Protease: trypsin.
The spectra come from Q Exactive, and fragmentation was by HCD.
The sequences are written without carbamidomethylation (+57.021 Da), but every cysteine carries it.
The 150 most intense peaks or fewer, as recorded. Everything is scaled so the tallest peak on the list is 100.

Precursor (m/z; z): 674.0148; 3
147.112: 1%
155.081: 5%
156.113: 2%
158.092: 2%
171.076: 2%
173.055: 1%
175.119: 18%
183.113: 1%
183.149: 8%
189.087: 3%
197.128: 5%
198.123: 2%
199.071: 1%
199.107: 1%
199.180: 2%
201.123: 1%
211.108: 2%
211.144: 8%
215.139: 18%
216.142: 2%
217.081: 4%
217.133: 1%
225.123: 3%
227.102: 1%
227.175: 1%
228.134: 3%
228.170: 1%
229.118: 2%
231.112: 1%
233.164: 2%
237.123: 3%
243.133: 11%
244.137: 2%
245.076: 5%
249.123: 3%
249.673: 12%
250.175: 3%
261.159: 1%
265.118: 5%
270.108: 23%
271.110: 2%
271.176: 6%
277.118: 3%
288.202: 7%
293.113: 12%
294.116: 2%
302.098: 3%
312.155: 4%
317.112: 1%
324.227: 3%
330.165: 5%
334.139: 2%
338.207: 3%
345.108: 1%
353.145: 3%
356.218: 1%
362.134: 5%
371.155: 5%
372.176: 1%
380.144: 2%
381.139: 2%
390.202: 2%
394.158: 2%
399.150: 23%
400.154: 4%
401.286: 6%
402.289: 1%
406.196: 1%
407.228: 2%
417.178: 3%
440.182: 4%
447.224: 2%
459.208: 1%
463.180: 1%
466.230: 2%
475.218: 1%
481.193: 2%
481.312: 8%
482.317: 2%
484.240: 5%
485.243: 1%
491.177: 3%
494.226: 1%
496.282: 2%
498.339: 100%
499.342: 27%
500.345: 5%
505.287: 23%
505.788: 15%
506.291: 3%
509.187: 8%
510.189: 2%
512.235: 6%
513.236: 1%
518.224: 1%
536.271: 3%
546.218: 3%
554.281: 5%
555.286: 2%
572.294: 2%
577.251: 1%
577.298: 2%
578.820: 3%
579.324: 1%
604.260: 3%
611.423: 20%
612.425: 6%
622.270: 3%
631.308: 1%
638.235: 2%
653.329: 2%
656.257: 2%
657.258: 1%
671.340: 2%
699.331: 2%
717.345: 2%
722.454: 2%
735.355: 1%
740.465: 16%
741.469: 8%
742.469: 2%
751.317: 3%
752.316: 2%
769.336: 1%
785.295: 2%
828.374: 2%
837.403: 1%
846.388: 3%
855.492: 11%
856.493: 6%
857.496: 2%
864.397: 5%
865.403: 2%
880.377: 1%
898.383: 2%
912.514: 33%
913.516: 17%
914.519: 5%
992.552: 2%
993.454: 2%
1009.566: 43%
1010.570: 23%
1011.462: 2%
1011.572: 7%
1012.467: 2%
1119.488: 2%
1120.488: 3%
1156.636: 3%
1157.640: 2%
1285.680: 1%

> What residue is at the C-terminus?
R, that is, arginine.

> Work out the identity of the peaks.
int(PG): 155.081
y1-NH3: 158.092
int(GD): 173.055
y1: 175.119
int(IP-CO): 183.149
int(N(deam)T-CO): 189.087
int(N(deam)T-H2O): 199.071
int(LL-CO): 199.180
int(LN(deam)-CO): 201.123
int(IP): 211.144
a2: 215.139
a2 isotope: 216.142
int(N(deam)T): 217.081
b2-H2O: 225.123
int(LL): 227.175
int(LN(deam)): 229.118
int(TY-CO): 237.123
b2: 243.133
b2 isotope: 244.137
int(DE): 245.076
int(EF-CO): 249.123
y4^2+: 249.673
y4^2+ isotope: 250.175
int(TY): 265.118
int(PGD): 270.108
int(PGD) isotope: 271.110
y2-NH3: 271.176
int(EF): 277.118
y2: 288.202
int(YE): 293.113
int(YE) isotope: 294.116
int(GDE): 302.098
int(LN(deam)T-H2O): 312.155
int(IPI): 324.227
int(LN(deam)T): 330.165
b3-H2O: 338.207
b3: 356.218
int(N(deam)TY-H2O): 362.134
int(N(deam)TY): 380.144
int(TYE): 394.158
int(PGDE): 399.150
int(PGDE) isotope: 400.154
y3: 401.286
y3 isotope: 402.289
int(FPGD): 417.178
int(YEF): 440.182
y4-NH3: 481.312
y4-NH3 isotope: 482.317
y9-H2O^2+: 496.282
y4: 498.339
y4 isotope: 499.342
y4 2nd isotope: 500.345
y9^2+: 505.287
y9^2+ isotope: 505.788
y9^2+ 2nd isotope: 506.291
int(N(deam)TYE): 509.187
int(N(deam)TYE) isotope: 510.189
int(PGDEI): 512.235
int(PGDEI) isotope: 513.236
b5-H2O: 554.281
b5-H2O isotope: 555.286
b5: 572.294
y10^2+: 578.820
y10^2+ isotope: 579.324
y5: 611.423
y5 isotope: 612.425
b6-H2O: 717.345
y6-H2O: 722.454
b6: 735.355
y6: 740.465
y6 isotope: 741.469
y6 2nd isotope: 742.469
b7-H2O: 846.388
y7: 855.492
y7 isotope: 856.493
y7 2nd isotope: 857.496
b7: 864.397
b7 isotope: 865.403
y8: 912.514
y8 isotope: 913.516
y8 2nd isotope: 914.519
b8-H2O: 993.454
y9: 1009.566
y9 isotope: 1010.570
b8: 1011.462
y9 2nd isotope: 1011.572
b8 isotope: 1012.467
y10: 1156.636
y10 isotope: 1157.640
y11: 1285.680

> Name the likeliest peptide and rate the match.
ELLN(deam)TYEFPGDEIPIIR
Probability: 98%